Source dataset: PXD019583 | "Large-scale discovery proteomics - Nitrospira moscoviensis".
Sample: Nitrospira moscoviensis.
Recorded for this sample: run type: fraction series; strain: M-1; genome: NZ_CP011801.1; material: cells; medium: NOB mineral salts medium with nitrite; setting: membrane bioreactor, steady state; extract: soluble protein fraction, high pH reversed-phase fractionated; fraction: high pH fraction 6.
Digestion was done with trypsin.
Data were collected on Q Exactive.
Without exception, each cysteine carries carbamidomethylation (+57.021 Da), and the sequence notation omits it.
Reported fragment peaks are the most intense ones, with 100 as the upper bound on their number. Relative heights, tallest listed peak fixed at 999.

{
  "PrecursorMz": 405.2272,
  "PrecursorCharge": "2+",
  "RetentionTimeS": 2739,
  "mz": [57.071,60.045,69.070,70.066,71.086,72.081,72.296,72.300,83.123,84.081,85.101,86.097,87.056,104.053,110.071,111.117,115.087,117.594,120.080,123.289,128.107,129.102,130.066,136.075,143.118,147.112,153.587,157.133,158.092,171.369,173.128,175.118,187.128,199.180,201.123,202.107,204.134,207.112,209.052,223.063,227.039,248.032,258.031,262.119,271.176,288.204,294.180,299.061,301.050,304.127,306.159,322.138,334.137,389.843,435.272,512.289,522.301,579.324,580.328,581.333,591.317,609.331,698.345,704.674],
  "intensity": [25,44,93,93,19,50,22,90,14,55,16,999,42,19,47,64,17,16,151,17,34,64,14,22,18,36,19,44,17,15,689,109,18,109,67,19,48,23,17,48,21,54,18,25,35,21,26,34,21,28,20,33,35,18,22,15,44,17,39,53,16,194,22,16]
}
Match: SLSSFLR, 99%
PTMs: none; Chemical formula: C36H60N10O11; Calculated mass: 808.4443 Da; Matched intensity: 60%; Precursor neutral mass: 808.440 Da
Peak annotations: {"a1": 60.045, "immonium L/I": 86.097, "immonium F": 120.080, "y1-NH3": 158.092, "a2": 173.128, "y1": 175.118, "b2": 201.123, "y2-NH3": 271.176, "y2": 288.204, "int(SSF-H2O)": 304.127, "int(SSF)": 322.138, "y3": 435.272, "y4": 522.301, "y5-H2O": 591.317, "y5": 609.331}